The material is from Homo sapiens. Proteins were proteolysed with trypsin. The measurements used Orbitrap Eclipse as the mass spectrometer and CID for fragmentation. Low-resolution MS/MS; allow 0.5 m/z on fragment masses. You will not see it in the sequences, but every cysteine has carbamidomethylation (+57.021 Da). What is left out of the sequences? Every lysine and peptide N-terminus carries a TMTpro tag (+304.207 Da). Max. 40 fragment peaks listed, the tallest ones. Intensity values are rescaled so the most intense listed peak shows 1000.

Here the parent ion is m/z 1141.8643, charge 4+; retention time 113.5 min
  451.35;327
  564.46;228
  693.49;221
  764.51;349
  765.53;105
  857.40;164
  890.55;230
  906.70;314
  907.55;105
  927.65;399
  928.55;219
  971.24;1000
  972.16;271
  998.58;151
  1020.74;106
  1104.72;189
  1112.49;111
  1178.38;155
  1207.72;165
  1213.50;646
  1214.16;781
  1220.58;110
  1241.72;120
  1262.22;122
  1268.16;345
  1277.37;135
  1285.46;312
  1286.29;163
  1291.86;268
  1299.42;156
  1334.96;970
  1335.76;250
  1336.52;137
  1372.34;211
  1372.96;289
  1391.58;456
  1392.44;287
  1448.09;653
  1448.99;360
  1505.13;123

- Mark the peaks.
  451.35 y1 +K, 564.46 y2 +L, 693.49 y3 +E, 764.51 y4 +A, 927.65 y5 +Y, 998.58 y6 +A, 1241.72 y8 +DQ, 1207.72 y27^3+, 906.70 b12^2+, 971.24 b13^2+ +E, 1104.72 b16^2+ +PGL, 1178.38 b17^2+ +F, 1285.46 b19^2+ +DV, 1334.96 b20^2+ +V, 1391.58 b21^2+ +I, 1448.09 b22^2+ +I, 1505.13 b23^2+ +N, 765.53 y4 iso1

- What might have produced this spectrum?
  LAAAQADMESSKEPGLFDVVIINDSLDQAYAELK (99%)

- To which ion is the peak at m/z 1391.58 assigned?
  Identity of m/z 1391.58: b21^2+ - the first 21 residues (LAAAQADMESSKEPGLFDVVI), charge 2+.